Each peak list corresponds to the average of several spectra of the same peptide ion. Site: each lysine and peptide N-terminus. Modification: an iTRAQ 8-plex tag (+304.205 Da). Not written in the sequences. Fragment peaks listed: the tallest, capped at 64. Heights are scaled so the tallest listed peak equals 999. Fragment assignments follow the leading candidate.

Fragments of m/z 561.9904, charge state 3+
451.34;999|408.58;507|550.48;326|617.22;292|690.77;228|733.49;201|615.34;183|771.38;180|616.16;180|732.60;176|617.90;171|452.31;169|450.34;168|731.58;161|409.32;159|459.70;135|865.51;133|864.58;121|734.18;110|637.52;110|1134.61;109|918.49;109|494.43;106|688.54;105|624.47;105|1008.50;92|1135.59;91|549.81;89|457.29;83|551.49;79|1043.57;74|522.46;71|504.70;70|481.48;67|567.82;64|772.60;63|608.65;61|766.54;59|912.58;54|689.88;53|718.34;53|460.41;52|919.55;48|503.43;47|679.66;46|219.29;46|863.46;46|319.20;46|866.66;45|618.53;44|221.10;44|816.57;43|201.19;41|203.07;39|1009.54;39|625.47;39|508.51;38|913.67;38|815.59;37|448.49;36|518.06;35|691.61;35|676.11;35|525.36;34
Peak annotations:
mz,ion
451.34,y1
452.31,y1 isotope
457.29,y5++
459.70,b5++
494.43,b6-H2O++
503.43,b6++
525.36,b2
550.48,y2
551.49,y2 isotope
567.82,b7++
617.22,b8++
624.47,b3
625.47,b3 isotope
766.54,y4
771.38,b4
918.49,b5
919.55,b5 isotope
1134.61,b7
1135.59,b7 isotope
Candidate sequences:
* GYVFFSEVK 99%
Elemental formula: C67[13C]14H122N16[15N]2O20; Theoretical neutral mass: 1682.9493 Da; Matched intensity: 42%; Bonds covered: 7 of 8; From protein: Tetrapyrrole-binding protein, chloroplastic (GUN4, Q9LX31); Location: 116-124; Protein's organism: Arabidopsis thaliana; Order not shown by the fragments: G1-Y2

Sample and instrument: The sample originates from Arabidopsis thaliana. How were the ions fragmented? By CID. Fragment masses are of low resolution, good to about 0.5 m/z.